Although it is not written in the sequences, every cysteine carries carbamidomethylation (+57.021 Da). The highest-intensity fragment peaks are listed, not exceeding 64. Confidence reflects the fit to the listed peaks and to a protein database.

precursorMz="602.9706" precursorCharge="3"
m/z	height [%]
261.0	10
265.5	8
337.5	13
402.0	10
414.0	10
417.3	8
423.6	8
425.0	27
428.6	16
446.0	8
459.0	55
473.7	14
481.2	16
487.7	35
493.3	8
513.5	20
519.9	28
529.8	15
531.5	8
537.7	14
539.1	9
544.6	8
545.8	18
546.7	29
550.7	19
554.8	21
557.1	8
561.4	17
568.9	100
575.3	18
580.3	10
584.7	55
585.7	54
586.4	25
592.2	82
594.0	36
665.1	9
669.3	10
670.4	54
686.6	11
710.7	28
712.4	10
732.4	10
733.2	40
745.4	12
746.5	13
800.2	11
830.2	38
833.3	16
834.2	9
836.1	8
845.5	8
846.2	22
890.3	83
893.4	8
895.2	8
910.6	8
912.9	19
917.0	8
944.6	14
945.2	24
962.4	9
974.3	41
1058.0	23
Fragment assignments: 670.4 -> y6; 833.3 -> y7; 417.3 -> y7++; 890.3 -> y8; 481.2 -> y9++; 537.7 -> y10++; 733.2 -> b7; 423.6 -> b8++; 459.0 -> b9++; 974.3 -> b10; 487.7 -> b10++; 568.9 -> b11++; 846.2 -> b8 or y16++; 834.2 -> y7 isotope
Best match: DAM(+15.99)ENGVLAGYPLVDVK, 0.90
Elemental formula: C79H127N19O27S | Monoisotopic mass: 1805.8870 Da | Precursor error: +1.7 ppm | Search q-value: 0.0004 | Taxon: Trichococcus patagoniensis | Precursor neutral mass: 1805.890 Da | Stretches of unproven order: D1-V7, P12-K17

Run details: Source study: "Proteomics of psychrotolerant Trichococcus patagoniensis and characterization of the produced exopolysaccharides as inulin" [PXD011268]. The sample was obtained from Trichococcus patagoniensis. The sample: strain: DSM 18806T; material: cells; treatment: growth at 30 °C; extract: French press lysate, in-gel tryptic digest; fraction: gel slice a. Digested with trypsin. Acquired on LTQ Orbitrap with CID. The fragment scans are low resolution (about ±0.5 m/z).